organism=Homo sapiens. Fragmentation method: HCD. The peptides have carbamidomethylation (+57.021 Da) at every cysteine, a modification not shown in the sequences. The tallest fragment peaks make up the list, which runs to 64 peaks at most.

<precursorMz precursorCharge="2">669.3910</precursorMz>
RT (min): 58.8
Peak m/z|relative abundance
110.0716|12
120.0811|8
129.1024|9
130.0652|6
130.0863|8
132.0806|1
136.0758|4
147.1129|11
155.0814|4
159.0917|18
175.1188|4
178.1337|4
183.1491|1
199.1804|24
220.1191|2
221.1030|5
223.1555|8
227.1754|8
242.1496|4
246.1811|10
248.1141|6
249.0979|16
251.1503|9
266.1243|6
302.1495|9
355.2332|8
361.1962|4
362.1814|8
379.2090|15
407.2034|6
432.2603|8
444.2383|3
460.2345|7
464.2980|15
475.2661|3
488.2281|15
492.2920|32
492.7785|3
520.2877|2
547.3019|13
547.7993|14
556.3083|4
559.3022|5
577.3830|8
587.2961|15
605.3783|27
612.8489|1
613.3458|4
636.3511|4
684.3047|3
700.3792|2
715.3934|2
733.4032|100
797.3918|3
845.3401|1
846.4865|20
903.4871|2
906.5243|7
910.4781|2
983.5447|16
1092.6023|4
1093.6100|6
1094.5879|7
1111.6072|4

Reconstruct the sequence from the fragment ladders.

Converting the precursor at m/z 669.3910 (2+) to neutral mass gives 1336.767 Da.

y ladder as read from the C-terminus, with water plus a proton (19.018) as the base:
y1 147.1129: +128.0951 = K
y2 246.1811: +99.0682 = V
y3 432.2603: +186.0792 = W
y5 636.3511: +204.0908 = a gap (could be F + G, in either order)
y6 733.4032: +97.0521 = P
y7 846.4865: +113.0833 = L/I
y8 983.5447: +137.0582 = H
y9 1111.6072: +128.0625 = Q
Mass difference, last y ion to MH+: 226.17 = perhaps L/I + L/I

b ions: N-terminus first, starting mass one proton (1.007):
b2 227.1754: +226.1681 = perhaps L/I + L/I
b3 355.2332: +128.0578 = Q
b4 492.2920: +137.0588 = H
b5 605.3783: +113.0863 = L/I
b? 906.5243: +301.1460 = residues left unassigned
b? 1092.6023: +186.0780 = W
Difference between MH+ less water and the last b ion: 227.16 = a gap (could be K + V, in either order)

Together the steps give <226.1681>QHLP<204.0908>WVK, with each open stretch written as its mass. I and L are not distinguished.

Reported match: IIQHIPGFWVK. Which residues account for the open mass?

226.1681 Da is II, whose residues add up to 226.168.
204.0908 Da is GF, whose residues add up to 204.090.
Calculated mass 1336.766 Da; observed 1336.767 Da.

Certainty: confident, 99%
Peak labels:
immonium H: 110.07
immonium F: 120.08
y1-H2O: 129.10
y1-NH3: 130.09
y1: 147.11
internal PG: 155.08
immonium W: 159.09
a2: 199.18
internal HI-CO: 223.16
b2: 227.18
internal IQ: 242.15
y2: 246.18
internal HI: 251.15
internal QH: 266.12
internal PGF: 302.15
b3: 355.23
internal IQH: 379.21
y3: 432.26
a4: 464.30
b4-NH3: 475.27
internal PGFW: 488.23
b4: 492.29
y9-NH3++: 547.80
y9++: 556.31
a5: 577.38
internal PGFWV: 587.30
b5: 605.38
y10++: 612.85
y5: 636.35
y6: 733.40
y7: 846.49
b8: 906.52
y8: 983.54
b9: 1092.60
y9-NH3: 1094.59
y9: 1111.61